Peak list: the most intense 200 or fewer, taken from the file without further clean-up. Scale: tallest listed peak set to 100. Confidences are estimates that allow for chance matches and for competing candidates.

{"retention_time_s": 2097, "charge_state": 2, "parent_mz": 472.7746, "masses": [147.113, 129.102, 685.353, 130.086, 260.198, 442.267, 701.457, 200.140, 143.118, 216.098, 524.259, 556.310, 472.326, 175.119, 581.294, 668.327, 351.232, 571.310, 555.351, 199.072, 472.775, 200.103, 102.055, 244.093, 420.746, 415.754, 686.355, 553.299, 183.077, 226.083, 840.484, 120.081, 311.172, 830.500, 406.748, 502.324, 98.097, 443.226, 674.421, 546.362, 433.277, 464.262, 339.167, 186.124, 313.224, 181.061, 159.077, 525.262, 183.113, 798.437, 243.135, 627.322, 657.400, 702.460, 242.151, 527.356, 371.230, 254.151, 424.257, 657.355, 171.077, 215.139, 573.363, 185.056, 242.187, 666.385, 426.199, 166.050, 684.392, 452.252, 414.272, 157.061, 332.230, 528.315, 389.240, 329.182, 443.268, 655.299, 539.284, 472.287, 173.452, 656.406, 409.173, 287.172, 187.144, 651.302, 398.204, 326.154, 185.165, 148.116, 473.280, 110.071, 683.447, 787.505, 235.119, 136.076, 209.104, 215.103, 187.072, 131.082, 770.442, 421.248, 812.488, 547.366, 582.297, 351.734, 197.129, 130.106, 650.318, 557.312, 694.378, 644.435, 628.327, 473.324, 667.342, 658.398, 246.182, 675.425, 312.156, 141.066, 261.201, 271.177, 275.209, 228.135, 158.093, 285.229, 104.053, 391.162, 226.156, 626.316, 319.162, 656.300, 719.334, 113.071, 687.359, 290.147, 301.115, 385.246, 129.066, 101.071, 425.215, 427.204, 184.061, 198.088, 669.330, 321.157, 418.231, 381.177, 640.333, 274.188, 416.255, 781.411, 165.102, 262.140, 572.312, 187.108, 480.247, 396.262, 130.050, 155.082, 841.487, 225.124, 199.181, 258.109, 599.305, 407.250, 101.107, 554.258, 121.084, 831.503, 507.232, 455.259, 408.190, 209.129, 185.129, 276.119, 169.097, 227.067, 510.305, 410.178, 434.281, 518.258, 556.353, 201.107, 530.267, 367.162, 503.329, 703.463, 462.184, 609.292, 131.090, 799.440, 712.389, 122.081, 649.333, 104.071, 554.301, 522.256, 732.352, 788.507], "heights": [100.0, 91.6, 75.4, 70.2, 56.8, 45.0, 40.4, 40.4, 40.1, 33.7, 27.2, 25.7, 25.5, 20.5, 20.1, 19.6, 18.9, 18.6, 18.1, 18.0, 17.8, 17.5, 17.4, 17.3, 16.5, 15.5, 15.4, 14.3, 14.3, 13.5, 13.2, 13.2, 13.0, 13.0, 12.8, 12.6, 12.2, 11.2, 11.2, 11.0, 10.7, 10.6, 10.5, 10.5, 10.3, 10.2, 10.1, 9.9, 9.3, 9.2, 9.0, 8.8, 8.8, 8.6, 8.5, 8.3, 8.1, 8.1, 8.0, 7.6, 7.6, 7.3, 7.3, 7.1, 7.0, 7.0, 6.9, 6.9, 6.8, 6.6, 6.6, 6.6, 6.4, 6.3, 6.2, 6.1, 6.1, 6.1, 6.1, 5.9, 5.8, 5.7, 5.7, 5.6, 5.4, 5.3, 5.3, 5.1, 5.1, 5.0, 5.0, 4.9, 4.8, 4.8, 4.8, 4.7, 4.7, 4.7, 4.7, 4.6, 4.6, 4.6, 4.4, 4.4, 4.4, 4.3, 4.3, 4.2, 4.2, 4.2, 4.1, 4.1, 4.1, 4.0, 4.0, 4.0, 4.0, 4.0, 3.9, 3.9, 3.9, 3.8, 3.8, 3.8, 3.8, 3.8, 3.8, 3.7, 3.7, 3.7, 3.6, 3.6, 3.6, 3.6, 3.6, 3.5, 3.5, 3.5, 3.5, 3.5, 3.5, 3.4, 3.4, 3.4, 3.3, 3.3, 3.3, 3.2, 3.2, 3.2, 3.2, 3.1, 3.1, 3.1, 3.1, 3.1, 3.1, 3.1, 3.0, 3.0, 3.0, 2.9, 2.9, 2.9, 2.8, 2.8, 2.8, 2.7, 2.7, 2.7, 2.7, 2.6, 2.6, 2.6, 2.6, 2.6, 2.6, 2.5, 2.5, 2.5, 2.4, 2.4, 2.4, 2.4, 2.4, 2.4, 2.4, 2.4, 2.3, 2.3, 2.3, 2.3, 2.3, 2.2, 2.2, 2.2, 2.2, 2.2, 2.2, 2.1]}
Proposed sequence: KANIEELK
Conf.: 0.55
Other contenders: NEKEIAIK (prob. 0.15)
Ion assignments, assuming the first:
101.11	a1
102.06	immonium E
129.10	y1-18
130.09	y1-17
130.11	y1-18 isotope
131.09	y1-17 isotope
147.11	y1
148.12	y1 isotope
183.11	b2-17
200.14	b2
242.19	y2-18
260.20	y2
261.20	y2 isotope
371.23	y3-18
389.24	y3
464.26	parent-17^2
472.78	parent^2
473.28	parent^2 isotope
528.32	a5
539.28	b5-17
556.31	b5
557.31	b5 isotope
657.36	a6
667.34	b6-18
668.33	b6-17
669.33	b6-17 isotope
685.35	b6
686.36	b6 isotope
687.36	b6 2nd isotope
770.44	a7
781.41	b7-17
798.44	b7
799.44	b7 isotope
Probably mixed in: GTIQLTGKK/2 at m/z 473.29, with b2 159.08, y2 275.21, y3 332.23, y4 433.28, y5 546.36, y6 674.42, y7 787.51

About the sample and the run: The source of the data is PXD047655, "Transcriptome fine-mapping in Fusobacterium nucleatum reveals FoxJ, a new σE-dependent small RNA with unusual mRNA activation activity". The sample derives from Fusobacterium nucleatum subsp. nucleatum ATCC 23726. Experimental condition: strain: ATCC 23726; material: cells; genome: NZ_CP028109.1. Proteins were subjected to digestion with trypsin. Which instrument and fragmentation? Orbitrap Fusion and HCD.